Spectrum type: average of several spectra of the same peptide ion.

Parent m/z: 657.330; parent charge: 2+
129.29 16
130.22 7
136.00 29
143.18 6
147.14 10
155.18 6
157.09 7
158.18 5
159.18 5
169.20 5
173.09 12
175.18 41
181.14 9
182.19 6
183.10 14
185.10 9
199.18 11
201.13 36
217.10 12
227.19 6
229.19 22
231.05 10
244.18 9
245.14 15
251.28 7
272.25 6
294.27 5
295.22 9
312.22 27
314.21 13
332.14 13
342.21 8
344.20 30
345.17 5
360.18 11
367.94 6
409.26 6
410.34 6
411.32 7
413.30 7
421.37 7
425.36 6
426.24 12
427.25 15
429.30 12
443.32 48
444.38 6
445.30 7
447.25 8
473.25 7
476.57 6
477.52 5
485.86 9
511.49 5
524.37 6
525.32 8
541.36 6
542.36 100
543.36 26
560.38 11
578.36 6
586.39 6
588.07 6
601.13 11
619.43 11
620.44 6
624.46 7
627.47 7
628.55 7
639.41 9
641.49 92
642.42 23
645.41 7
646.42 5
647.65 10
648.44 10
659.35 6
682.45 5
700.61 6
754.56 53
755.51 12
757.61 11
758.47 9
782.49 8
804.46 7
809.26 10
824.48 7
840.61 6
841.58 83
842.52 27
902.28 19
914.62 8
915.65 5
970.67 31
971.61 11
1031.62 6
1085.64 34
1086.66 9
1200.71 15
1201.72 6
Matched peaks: y1 (175.18) | y2 (312.22) | y3 (443.32) | y4 (542.36) | y5 (641.49) | y6 (754.56) | y7 (841.58) | y7++ (421.37) | y8 (970.67) | y8++ (485.86) | y9 (1085.64) | y10 (1200.71) | y10++ (601.13) | b2 (229.19) | b3 (344.20) | b4 (473.25) | b5 (560.38) | y2-H2O (294.27) | y2-NH3 (295.22) | y3-H2O (425.36) | y3-NH3 (426.24) | y4-H2O (524.37) | y4-NH3 (525.32) | y5-NH3 (624.46) | y7-NH3 (824.48) | a2 (201.13) | a4 (445.30) | a6 (645.41) | parent-H2O++ (648.44) | y3 isotope (444.38) | y4 isotope (543.36) | y5 isotope (642.42) | y6 isotope (755.51) | y7 isotope (842.52) | y8 isotope (971.61) | y9 isotope (1086.66) | y10 isotope (1201.72)
Candidate peptides: {"LDDESLVVMHR": "99%"}
Bonds covered: 10 of 10

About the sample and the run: This sample is of Zea mays origin. Fragmentation type: HCD. Fragment m/z values are accurate only to about 0.5.